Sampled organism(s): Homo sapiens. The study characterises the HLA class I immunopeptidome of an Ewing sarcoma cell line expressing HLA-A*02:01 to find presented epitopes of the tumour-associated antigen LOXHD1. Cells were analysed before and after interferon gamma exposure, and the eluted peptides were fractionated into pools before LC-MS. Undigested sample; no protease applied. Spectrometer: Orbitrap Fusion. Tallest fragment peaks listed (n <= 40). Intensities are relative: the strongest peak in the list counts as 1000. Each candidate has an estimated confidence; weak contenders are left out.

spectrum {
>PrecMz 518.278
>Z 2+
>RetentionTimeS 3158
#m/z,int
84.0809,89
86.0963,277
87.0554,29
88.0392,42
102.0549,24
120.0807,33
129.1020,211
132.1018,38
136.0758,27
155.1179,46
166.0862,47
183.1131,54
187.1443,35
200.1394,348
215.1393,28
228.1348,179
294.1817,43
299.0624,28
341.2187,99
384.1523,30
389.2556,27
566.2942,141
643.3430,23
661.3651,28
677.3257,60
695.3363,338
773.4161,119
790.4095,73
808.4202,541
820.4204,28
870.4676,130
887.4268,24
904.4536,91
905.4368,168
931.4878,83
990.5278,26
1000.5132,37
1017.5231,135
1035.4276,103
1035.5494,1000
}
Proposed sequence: NLIEGGGTKF
Probability correct: 0.99
Competing matches: n/a
PTMs: none | Calculated monoisotopic mass: 1034.5397 Da | Intensity explained: 71% | Bond coverage: 5 of 9 | Protein's organism: Homo sapiens | Precursor neutral mass: 1034.541 Da
Peaks accounted for: 84.0809 [imm K-NH3], 86.0963 [imm L/I], 87.0554 [a1], 102.0549 [imm E], 120.0807 [imm F], 166.0862 [y1], 200.1394 [a2], 228.1348 [b2], 294.1817 [y2], 341.2187 [b3], 566.2942 [y6], 677.3257 [y7-H2O], 695.3363 [y7], 790.4095 [y8-H2O], 808.4202 [y8], 870.4676 [b9], 1035.5494 [prec]